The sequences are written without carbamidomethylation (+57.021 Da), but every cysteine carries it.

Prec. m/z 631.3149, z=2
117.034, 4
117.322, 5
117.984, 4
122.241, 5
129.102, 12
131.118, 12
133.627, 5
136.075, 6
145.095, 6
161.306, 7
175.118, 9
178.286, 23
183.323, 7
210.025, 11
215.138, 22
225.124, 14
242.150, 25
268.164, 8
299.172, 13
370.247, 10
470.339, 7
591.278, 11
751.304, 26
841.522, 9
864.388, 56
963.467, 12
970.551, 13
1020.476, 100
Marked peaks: 175.12 y1, 225.12 b2-17, 242.15 b2, 299.17 b3, 591.28 y5, 751.30 y6, 864.39 y7, 963.47 y8, 1020.48 y9
Putative peptide: LQGVLCASEER
Estimated probability: 0.99
Modifications: only the fixed ones; Mass error: +1.6 ppm; Backbone bonds with an ion: 6 of 10; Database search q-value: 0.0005; Organism: Drosophila melanogaster; Measured neutral mass: 1260.615 Da; Residues whose order the peaks leave open: L1-Q2, A7-E10

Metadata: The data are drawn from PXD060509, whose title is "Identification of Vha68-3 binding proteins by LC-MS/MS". The sample was taken from Drosophila melanogaster. The sample: strain: S2 cell line; material: cells; extract: anti-HA immunoprecipitate, in-gel digest. Enzyme: trypsin. Instrument of acquisition: Orbitrap Fusion Lumos. Fragments with a clear isotope pattern were recalculated as singly charged ions.